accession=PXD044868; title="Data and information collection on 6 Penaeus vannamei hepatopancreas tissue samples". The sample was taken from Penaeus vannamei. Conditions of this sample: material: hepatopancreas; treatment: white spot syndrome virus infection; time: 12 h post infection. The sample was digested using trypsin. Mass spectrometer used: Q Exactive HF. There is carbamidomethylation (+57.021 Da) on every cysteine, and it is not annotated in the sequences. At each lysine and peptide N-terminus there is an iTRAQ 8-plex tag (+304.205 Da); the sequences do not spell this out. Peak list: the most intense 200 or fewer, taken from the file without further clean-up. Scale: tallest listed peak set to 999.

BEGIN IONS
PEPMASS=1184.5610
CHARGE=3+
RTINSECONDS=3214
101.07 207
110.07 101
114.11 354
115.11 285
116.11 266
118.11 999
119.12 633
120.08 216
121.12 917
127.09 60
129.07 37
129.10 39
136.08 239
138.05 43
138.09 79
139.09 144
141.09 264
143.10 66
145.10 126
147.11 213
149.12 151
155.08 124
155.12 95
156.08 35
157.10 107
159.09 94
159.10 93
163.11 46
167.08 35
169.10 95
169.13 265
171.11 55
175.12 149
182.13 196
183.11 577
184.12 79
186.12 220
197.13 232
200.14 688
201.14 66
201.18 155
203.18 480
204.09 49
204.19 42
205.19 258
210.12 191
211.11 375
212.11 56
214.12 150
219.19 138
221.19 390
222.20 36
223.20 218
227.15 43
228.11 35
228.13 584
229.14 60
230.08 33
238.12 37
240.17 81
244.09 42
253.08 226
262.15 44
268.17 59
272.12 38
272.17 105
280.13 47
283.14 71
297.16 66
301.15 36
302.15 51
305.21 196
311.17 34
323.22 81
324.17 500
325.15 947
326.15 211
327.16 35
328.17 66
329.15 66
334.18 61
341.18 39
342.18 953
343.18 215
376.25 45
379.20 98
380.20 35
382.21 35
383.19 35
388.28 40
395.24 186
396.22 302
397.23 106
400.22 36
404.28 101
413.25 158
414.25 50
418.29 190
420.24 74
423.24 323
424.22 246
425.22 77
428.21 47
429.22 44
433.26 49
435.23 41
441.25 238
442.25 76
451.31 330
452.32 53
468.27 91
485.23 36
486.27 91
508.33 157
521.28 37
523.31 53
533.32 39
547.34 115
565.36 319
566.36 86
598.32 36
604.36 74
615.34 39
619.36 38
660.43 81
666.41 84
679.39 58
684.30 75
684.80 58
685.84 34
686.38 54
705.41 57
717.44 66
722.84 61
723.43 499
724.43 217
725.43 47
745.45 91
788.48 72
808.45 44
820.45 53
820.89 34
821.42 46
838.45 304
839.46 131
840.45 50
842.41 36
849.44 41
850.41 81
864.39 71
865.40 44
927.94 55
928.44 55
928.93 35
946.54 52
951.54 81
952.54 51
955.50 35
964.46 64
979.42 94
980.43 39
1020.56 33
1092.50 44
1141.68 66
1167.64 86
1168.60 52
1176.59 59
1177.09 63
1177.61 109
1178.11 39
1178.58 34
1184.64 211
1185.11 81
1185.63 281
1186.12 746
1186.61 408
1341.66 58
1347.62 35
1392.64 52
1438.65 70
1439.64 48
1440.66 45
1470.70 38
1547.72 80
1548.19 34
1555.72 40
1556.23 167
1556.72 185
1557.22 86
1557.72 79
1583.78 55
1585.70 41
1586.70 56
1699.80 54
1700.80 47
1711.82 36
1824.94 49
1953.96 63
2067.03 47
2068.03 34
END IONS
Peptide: YFAYDCNEAFPGIPTGPPSAIN(+0.98)DVVCESR
Confidence in the match: tentative
Interpreted peaks: tag reporter (114.11), tag reporter (115.11), tag reporter (116.11), tag reporter (118.11), tag reporter (119.12), tag reporter (121.12), Y immonium (136.08), y1 (175.12), y2 (262.15), b1 (468.27), b2 (615.34), b3 (686.38), y13^2+ (722.84), b4 (849.44), y16^2+ (850.41), y7 (864.39), b5 (964.46), y8 (979.42), y9 (1092.50), y12 (1347.62), b9 (1438.65), b9 isotope (1439.64), b10 (1585.70), b10 isotope (1586.70), y16 (1699.80), y16 isotope (1700.80)